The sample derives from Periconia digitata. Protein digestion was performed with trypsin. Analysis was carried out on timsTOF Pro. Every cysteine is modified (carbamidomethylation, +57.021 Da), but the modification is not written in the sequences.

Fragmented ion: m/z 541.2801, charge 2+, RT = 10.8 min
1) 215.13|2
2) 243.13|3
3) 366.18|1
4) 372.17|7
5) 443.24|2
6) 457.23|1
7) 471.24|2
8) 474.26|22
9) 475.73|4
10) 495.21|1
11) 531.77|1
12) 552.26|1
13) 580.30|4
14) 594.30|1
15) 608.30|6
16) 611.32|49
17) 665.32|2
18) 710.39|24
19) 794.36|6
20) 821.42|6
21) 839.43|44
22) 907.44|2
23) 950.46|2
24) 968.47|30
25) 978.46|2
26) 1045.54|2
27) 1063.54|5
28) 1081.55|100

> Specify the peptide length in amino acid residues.
It has 9 residues.

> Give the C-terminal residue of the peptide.
R, arginine.

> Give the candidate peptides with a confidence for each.
1) LEEVHGELR, probability 0.99

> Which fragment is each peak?
474.26 y4; 611.32 y5 +H; 710.39 y6 +V; 839.43 y7 +E; 968.47 y8 +E; 243.13 b2 +LE; 372.17 b3 +E; 471.24 b4 +V; 608.30 b5 +H; 665.32 b6 +G; 794.36 b7 +E; 907.44 b8 +L; 457.23 y4-NH3; 821.42 y7-H2O; 950.46 y8-H2O; 475.73 y8-H2O(2+); 215.13 a2; 443.24 a4; 1081.55 precursor; 366.18 int EVH

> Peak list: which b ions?
b2, b3, b4, b5, b6, b7 and b8.

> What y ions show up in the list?
y4, y5, y6, y7 and y8.